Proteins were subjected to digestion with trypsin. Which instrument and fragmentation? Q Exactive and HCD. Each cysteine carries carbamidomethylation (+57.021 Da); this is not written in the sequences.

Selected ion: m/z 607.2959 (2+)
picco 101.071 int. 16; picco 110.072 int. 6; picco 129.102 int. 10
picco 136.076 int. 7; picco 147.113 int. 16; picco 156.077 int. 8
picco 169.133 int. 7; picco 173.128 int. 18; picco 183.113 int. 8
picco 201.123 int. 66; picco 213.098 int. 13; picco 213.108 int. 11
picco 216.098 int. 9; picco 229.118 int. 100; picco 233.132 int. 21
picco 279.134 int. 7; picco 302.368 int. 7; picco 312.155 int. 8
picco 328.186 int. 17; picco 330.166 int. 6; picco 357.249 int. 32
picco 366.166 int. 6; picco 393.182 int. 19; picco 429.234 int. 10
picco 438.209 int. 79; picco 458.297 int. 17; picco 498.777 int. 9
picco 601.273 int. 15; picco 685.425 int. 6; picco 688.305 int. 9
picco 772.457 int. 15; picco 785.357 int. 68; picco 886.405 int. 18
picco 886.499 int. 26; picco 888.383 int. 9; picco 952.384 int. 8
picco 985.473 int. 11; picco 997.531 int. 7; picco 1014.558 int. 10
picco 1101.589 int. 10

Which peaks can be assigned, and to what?
m/z 156.077: y1 +H
m/z 213.098: y2 +G
m/z 438.209: y4 +PQ
m/z 601.273: y5 +Y
m/z 688.305: y6 +S
m/z 785.357: y7 +P
m/z 393.182: y7²⁺
m/z 886.405: y8 +T
m/z 985.473: y9 +V
m/z 229.118: b2 +VE
m/z 328.186: b3 +V
m/z 429.234: b4 +T
m/z 201.123: a2
m/z 312.155: int EVT-H2O
m/z 330.166: int EVT
m/z 101.071: immonium Q
m/z 110.072: immonium H
m/z 136.076: immonium Y

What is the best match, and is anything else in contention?
VEVTPSYPQGH
Reliability: firm, 99%

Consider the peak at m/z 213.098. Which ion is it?
Ion y2 is the peak at m/z 213.098: the last 2 residues (GH), charge 1+.

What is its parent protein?
Uncharacterized protein (C3928_04340, A0A2S6F1F1), residues 36 to 46; it is shared, with other genes numbering 3.

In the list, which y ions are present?
y1, y2, y4, y5, y6, y7, y8 and y9.

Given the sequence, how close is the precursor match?
Theory gives m/z 607.2960; the error is then -0.2 ppm.